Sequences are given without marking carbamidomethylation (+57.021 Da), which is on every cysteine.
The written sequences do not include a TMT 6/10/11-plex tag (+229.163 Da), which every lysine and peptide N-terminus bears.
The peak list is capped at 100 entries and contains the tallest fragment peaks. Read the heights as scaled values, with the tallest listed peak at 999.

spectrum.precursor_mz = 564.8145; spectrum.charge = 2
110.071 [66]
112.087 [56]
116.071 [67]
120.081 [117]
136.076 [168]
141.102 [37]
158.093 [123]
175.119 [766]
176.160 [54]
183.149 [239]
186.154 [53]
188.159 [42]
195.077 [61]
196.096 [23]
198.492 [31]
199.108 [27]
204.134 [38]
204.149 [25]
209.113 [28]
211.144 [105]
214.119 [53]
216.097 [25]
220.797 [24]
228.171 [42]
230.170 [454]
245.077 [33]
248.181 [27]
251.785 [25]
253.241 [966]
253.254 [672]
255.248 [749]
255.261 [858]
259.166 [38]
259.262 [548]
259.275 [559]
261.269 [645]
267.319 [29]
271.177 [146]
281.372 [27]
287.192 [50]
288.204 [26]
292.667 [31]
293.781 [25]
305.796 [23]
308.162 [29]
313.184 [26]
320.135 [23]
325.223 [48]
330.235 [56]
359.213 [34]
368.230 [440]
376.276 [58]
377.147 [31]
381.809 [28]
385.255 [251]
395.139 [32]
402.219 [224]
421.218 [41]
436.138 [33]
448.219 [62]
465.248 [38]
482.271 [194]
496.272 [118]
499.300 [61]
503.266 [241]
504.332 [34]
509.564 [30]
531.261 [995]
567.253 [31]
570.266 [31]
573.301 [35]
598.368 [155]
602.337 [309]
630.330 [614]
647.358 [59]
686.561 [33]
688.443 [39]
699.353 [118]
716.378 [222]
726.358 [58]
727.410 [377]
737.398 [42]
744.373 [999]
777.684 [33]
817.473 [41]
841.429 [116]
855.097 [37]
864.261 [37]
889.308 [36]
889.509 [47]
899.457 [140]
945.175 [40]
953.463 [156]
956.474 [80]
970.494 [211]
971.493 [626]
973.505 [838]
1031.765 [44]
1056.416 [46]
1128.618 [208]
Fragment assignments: 744.373: b5, 531.261: b3, 175.119: y1, 630.330: b4, 230.170: whole tag, 368.230: y3-NH3, 727.410: y6, 602.337: a4, 385.255: y3, 503.266: a3, 402.219: b2, 716.378: a5, 1128.618: parent, 482.271: y4-NH3, 598.368: y5, 271.177: y2-NH3, 158.093: y1-NH3, 841.429: b6, 499.300: y4, 726.358: b5-H2O, 112.087: imm R-NH3, 287.192: b1, 288.204: y2
Top hit: GDEVNPLR
How sure: 99%
Mass error: +0.6 ppm
Explained intensity: 41%
Bonds covered: 7 of 7
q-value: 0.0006
Protein: Small subunit ribosomal protein S30 (MGAL_10B059443, A0A8B6FL48)
Order taken from the database: none

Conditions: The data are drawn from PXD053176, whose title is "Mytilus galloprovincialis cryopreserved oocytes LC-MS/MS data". The sample material stems from Mytilus galloprovincialis. Sample conditions: material: oocytes; multiplexed conditions: seawater control, DMSO 1.5 M, ethylene glycol 1.5 M, each cryoprotectant with flash freezing or monitored slow freezing; fraction: 2. For digestion, trypsin was used. For these measurements the instrument was LTQ Orbitrap Elite.